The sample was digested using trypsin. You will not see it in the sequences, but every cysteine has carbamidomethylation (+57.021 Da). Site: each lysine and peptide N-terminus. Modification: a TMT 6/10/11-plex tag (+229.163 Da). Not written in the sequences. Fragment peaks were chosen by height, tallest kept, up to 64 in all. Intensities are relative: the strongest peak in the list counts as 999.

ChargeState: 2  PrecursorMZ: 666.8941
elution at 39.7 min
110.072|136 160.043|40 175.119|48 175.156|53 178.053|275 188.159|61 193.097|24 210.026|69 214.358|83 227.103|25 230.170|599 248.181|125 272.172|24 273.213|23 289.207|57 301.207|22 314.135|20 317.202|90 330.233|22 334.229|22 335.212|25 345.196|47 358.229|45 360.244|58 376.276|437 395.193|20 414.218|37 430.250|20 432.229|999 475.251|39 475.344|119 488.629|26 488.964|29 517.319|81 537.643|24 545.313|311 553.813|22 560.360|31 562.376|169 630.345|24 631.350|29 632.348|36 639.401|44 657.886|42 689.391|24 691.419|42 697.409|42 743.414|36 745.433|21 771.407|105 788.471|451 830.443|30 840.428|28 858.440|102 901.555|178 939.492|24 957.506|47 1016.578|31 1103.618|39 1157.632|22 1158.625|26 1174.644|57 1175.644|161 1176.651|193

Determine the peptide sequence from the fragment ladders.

Precursor m/z 666.8941, charge 2+, neutral mass 1331.774 Da.

With water plus a proton (19.018) as the starting point, the y ladder from the C-terminus reads:
y1 376.276: +357.258 = K(+229.16)
y2 475.344: +99.068 = V
y3 562.376: +87.032 = S
y4 691.419: +129.043 = E
y5 788.471: +97.052 = P
y6 901.555: +113.084 = L/I
y7 1016.578: +115.023 = D
MH+ exceeds the last y ion by 316.20, corresponding to S with the terminal +229.16

For the b series, read from the N-terminus and start from a proton (1.007):
b1 317.202: +316.195 = S with the terminal +229.16
b2 432.229: +115.027 = D
b3 545.313: +113.084 = L/I
b5 771.407: +226.094 = a gap, perhaps E + P
b6 858.440: +87.033 = S
b7 957.506: +99.066 = V
From the end of the b ladder to the whole peptide (MH+, less water): 357.26 = K(+229.16)

So the match is SDLPESVK, and its mass works out to 1331.770 Da. Telling L from I takes more than these masses.

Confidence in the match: almost certain, 99%
Labelled peaks: 227.103 [internal PE], 230.170 [intact tag], 289.207 [a1], 314.135 [internal PES], 317.202 [b1], 376.276 [y1], 414.218 [b2-H2O], 432.229 [b2], 475.344 [y2], 517.319 [a3], 545.313 [b3], 562.376 [y3], 657.886 [precursor-H2O++], 691.419 [y4], 743.414 [a5], 771.407 [b5], 788.471 [y5], 830.443 [a6], 840.428 [b6-H2O], 858.440 [b6], 901.555 [y6], 939.492 [b7-H2O], 957.506 [b7], 1016.578 [y7]